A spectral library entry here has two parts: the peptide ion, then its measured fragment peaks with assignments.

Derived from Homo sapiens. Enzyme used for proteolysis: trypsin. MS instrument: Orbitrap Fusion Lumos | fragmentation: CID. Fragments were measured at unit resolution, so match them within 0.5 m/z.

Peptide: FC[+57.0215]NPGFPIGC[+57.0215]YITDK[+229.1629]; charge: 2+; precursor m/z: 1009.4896
376.4 4 y1
468.3 2
491.5 1
559.2 2
592.4 4 y3
615.3 9
648.4 4 y9²⁺
695.4 2
705.5 3
706.3 20 b6-NH3
722.0 2
723.4 19 b6
750.4 1
789.9 1
799.0 53 y12²⁺
836.9 3
846.1 5
856.0 16 y13²⁺
868.6 4 y5
881.4 2
894.9 2
895.6 13
916.5 5 b8-NH3
933.6 7 b8
948.6 2
991.6 2
1028.6 3 y6
1085.7 21 y7
1150.5 2
1198.7 2
1224.6 1
1277.8 2
1294.9 1
1295.8 100 y9
1296.8 5 y9 M+1
1426.7 3 b12
1442.9 5 y10
1499.8 3 y11
1596.9 10 y12
1642.8 2 b14
Chance of being right: 0.99

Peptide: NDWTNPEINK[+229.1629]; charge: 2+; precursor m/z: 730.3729
376.3 7 y1
402.2 4
415.3 2 y5²⁺
416.2 18 b3
472.3 3
473.4 3
490.4 36 y2
499.3 6 b4-H2O
517.3 12 b4
568.3 2
569.2 2
596.3 5
603.5 10 y3
613.3 20 b5-H2O
614.3 4
615.9 18 y8²⁺
631.3 18 b5
673.4 4 y9²⁺
685.4 3
687.5 7
698.5 3
699.4 3
700.4 20 a6
709.3 4
710.2 2
712.6 11
713.6 9
721.7 19 p-H2O²⁺
812.6 2 y5-NH3
816.5 4
828.9 2
829.6 100 y5
840.4 4 b7-NH3
857.5 3 b7
943.6 24 y6
952.5 3 b8-H2O
953.5 11 b8-NH3
970.6 11 b8
1044.7 20 y7
1084.5 3 b9
Chance of being right: 0.99